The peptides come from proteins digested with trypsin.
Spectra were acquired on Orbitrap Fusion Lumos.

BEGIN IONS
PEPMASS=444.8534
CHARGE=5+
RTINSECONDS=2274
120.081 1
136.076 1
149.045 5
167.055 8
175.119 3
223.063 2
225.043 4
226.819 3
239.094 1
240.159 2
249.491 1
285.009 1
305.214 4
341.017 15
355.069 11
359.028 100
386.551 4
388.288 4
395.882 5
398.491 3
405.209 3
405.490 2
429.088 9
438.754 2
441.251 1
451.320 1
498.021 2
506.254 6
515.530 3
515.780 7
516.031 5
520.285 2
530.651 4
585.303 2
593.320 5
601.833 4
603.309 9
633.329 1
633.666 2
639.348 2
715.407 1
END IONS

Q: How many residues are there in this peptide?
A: 12 residues long.

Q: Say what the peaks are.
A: 120.08 immonium F, 136.08 immonium Y, 175.12 y_1, 249.49 b_3+++, 305.21 intact tag, 395.88 b_6+++, 405.21 y_3, 438.75 b_4-NH3++, 441.25 p-H2O^5, 506.25 y_4, 520.29 b_5-NH3++, 585.30 y_5-H2O, 593.32 b_6++, 603.31 y_5

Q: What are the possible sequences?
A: (tmtpro)-RREFYEK(tmtpro)PTTER
Confidence: very strong, 99%

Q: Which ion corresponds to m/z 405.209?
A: m/z 405.209 is identified as y_3, representing the last 3 residues (TER), charge 1+.

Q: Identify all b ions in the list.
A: b3 and b6.

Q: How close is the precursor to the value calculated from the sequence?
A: The calculated m/z is 444.8534, so the error is -0.1 ppm.

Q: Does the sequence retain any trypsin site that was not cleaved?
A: 2, on the C-terminal side of R1 and R2.